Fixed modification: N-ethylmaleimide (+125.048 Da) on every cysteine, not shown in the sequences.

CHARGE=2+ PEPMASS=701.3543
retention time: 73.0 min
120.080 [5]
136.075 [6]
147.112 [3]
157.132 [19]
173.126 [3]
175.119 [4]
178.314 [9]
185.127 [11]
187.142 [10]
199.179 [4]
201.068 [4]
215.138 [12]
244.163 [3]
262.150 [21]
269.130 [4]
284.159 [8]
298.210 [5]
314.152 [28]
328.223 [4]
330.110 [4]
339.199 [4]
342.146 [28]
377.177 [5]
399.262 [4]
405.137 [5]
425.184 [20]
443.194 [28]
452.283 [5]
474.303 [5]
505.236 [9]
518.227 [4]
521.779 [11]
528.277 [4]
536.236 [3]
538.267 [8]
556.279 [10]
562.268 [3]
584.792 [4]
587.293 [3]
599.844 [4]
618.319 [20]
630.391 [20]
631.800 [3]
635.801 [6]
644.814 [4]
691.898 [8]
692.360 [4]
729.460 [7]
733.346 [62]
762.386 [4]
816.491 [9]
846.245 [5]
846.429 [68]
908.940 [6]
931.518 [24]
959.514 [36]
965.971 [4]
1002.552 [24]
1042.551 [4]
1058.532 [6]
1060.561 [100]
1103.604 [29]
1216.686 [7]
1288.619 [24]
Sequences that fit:
  ICTLIDLQDSR | high
Calculated monoisotopic mass: 1400.6970 Da
Explained intensity: 65%
Cleavages seen: 10 of 10
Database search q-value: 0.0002
Matched peaks:
175.119: y1
262.150: y2
377.177: y3
505.236: y4
618.319: y5
733.346: y6
846.429: y7
959.514: y8
1060.561: y9
1288.619: y10
644.814: y10²⁺
342.146: b2
443.194: b3
556.279: b4
1042.551: y9-H2O
521.779: y9-H2O²⁺
635.801: y10-H2O²⁺
425.184: b3-H2O
538.267: b4-H2O
314.152: a2
187.142: TL-CO internal
215.138: TL internal
328.223: TLI internal
330.110: CT internal

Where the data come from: The study's record names Yarrowia lipolytica and Rhodotorula toruloides. Conditions of this sample: strain: IFO0880; material: cells; method: label-free data-dependent acquisition, Orbitrap Fusion Lumos. For digestion, trypsin was used. Tandem mass spectra were obtained by HCD.